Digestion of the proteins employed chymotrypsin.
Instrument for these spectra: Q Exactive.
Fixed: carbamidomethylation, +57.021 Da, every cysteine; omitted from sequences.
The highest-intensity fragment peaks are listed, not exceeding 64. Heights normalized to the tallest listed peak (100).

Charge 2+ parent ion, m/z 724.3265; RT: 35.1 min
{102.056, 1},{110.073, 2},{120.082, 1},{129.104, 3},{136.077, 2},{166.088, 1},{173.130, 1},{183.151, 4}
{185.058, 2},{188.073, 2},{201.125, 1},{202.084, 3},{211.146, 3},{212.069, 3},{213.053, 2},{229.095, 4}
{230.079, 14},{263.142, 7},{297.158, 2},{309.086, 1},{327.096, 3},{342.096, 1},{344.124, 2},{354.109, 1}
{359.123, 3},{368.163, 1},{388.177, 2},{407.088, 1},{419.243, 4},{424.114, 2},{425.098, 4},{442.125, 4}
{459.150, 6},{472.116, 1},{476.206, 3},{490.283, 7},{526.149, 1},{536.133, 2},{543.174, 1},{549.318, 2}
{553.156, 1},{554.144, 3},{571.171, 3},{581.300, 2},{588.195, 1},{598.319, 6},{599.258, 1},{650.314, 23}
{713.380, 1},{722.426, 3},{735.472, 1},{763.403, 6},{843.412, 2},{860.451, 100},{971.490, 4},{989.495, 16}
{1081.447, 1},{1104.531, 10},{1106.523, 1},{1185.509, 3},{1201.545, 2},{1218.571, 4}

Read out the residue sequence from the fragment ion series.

For precursor m/z 724.3265 and charge 2+: neutral mass 1446.638 Da.

y series from the C-terminal end, starting value H2O + H+ (19.018):
y1 166.088: +147.070 = F
y2 263.142: +97.054 = P
y3 419.243: +156.101 = R
y4 490.283: +71.040 = A
y5 650.314: +160.031 = C(+57.02)
y6 763.403: +113.089 = L/I
y7 860.451: +97.048 = P
y8 989.495: +129.044 = E
y9 1104.531: +115.036 = D
y10 1218.571: +114.040 = N
From the final y ion to the whole peptide (MH+): 229.07 = tentatively D + N, order unknown

b-ion series, N-terminus onward, starting at 1.007 (a proton):
b2 230.079: +229.072 = tentatively D + N, order unknown
b3 344.124: +114.045 = N
b4 459.150: +115.026 = D
b5 588.195: +129.045 = E
b(n) 1185.509: +597.314 = a gap, not read here
MH+ minus water minus the last b ion: 244.13 = tentatively F + P, or L/I + M, order unknown

From these steps alone: [229.072]NDEPLCARPF. L is written for L/I.

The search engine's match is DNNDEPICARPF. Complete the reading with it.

229.072: DN, 229.070 by calculation
Its calculated mass is 1446.620 Da, and the precursor gives 1446.638.

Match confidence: 99%
Identified fragments: 102.056 [imm. E], 120.082 [imm. F], 166.088 [y1], 183.151 [PI-CO internal], 202.084 [a2], 211.146 [PI internal], 212.069 [b2-H2O], 213.053 [b2-NH3], 229.095 [NN internal], 230.079 [b2], 263.142 [y2], 327.096 [b3-NH3], 344.124 [b3], 359.123 [NDE internal], 388.177 [CAR internal], 419.243 [y3], 442.125 [b4-NH3], 459.150 [b4], 490.283 [y4], 571.171 [b5-NH3], 588.195 [b5], 598.319 [PICAR internal], 650.314 [y5], 763.403 [y6], 860.451 [y7], 971.490 [y8-H2O], 989.495 [y8], 1104.531 [y9], 1185.509 [b10], 1201.545 [y10-NH3], 1218.571 [y10]